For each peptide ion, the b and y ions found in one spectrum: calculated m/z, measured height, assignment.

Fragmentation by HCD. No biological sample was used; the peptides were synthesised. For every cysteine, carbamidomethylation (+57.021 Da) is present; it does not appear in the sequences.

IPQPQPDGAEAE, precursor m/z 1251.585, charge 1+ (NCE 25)
211.144 1 b2
339.203 9 b3
436.255 3 b4
476.199 1 y5
564.314 43 b5
661.367 2 b6
688.278 56 y7
776.394 20 b7
816.337 2 y8
833.415 4 b8
904.452 12 b9
913.390 100 y9
1033.495 19 b10
1041.448 13 y10
1104.532 19 b11
1138.501 25 y11

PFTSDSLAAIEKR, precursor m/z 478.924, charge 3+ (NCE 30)
175.119 42 y1
245.128 24 b2
273.174 17 y4²⁺
303.214 39 y2
308.692 19 y5²⁺
344.211 21 y6²⁺
346.176 10 b3
400.753 4 y7²⁺
432.257 52 y3
444.269 10 y8²⁺
501.783 8 y9²⁺
545.341 47 y4
548.235 19 b5
595.822 43 y11²⁺
616.378 80 y5
635.267 30 b6
669.357 39 y12²⁺
687.415 100 y6
748.351 11 b7
800.499 10 y7
819.388 7 b8
887.531 17 y8
1002.558 10 y9
1089.590 8 y10

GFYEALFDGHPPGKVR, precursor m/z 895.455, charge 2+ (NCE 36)
175.119 42 y1
368.160 13 b3
497.203 7 b4
653.409 100 y6
790.468 10 y7
847.490 51 y8
962.517 23 y9
1109.585 29 y10
1222.669 11 y11
1293.706 9 y12

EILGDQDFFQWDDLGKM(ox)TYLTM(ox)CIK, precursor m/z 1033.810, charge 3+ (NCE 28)
147.113 7 y1
243.134 100 b2
260.197 8 y2
356.218 13 b3
420.228 16 y3
567.263 17 y4
660.822 6 y10²⁺
668.311 34 y5
689.332 9 y11²⁺
745.874 12 y12²⁺
781.395 20 y6
803.388 11 y13²⁺
860.901 19 y14²⁺
944.458 18 y7
953.941 34 y15²⁺
954.444 32 b16²⁺
1017.970 25 y16²⁺
1045.506 12 y8
1091.505 49 y17²⁺
1165.039 23 y18²⁺
1192.541 16 y9
1193.547 8 b10
1222.552 28 y19²⁺
1286.581 13 y20²⁺
1340.601 37 b22²⁺
1344.095 11 y21²⁺
1372.606 51 y22²⁺
1377.657 14 y11
1429.148 20 y23²⁺
1490.742 8 y12